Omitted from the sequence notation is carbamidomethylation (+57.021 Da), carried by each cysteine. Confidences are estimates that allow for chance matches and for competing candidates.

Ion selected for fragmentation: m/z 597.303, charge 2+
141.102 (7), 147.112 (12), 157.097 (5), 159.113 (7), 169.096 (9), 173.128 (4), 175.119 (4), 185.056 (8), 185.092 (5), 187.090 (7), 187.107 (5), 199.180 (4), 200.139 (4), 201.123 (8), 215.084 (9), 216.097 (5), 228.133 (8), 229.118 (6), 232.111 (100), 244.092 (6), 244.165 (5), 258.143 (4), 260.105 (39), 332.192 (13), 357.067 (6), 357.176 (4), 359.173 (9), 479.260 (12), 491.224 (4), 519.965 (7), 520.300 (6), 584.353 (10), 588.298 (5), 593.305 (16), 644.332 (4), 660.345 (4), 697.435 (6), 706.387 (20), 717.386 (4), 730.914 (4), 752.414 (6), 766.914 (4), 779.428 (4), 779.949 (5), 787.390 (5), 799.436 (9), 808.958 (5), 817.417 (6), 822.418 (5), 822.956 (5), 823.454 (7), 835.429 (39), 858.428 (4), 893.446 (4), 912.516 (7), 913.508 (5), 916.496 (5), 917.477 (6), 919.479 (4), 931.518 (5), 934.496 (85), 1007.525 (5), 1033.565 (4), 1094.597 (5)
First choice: CVVELNFGQK
Match probability: 99%
Calculated monoisotopic mass: 1192.5910 Da
Backbone bonds with an ion: 8 of 9
Source protein: Heterogeneous nuclear ribonucleoprotein U-like protein 2 (HNRNPUL2, Q1KMD3)
Species: Homo sapiens
Precursor neutral mass: 1192.591 Da
Ion assignments:
141.102 7 unknown
147.112 12 y1
157.097 5 unknown
159.113 7 unknown
169.096 9 unknown
173.128 4 unknown
175.119 4 unknown
185.056 8 unknown
185.092 5 unknown
187.090 7 unknown
187.107 5 unknown
199.180 4 unknown
200.139 4 int. LN-CO
201.123 8 int. VE-CO
215.084 9 unknown
216.097 5 unknown
228.133 8 int. LN
229.118 6 int. VE
232.111 100 a2
244.092 6 unknown
244.165 5 unknown
258.143 4 y2-NH3
260.105 39 b2
332.192 13 y3
357.067 6 unknown
357.176 4 int. ELN
359.173 9 b3
479.260 12 y4
491.224 4 unknown
519.965 7 unknown
520.300 6 unknown
584.353 10 unknown
588.298 5 precursor-H2O++
593.305 16 y5
644.332 4 unknown
660.345 4 unknown
697.435 6 unknown
706.387 20 y6
717.386 4 unknown
730.914 4 unknown
752.414 6 unknown
766.914 4 unknown
779.428 4 unknown
779.949 5 unknown
787.390 5 unknown
799.436 9 unknown
808.958 5 unknown
817.417 6 y7-H2O
822.418 5 unknown
822.956 5 unknown
823.454 7 unknown
835.429 39 y7
858.428 4 unknown
893.446 4 unknown
912.516 7 unknown
913.508 5 unknown
916.496 5 unknown
917.477 6 y8-NH3
919.479 4 unknown
931.518 5 unknown
934.496 85 y8
1007.525 5 unknown
1033.565 4 y9
1094.597 5 unknown

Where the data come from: Sample species: Homo sapiens. Sample conditions: strain: NB4; material: cells; medium: RPMI-1640; method: label-free nanoLC-MS/MS, Q Exactive, Top10 HCD. Fragmented using HCD.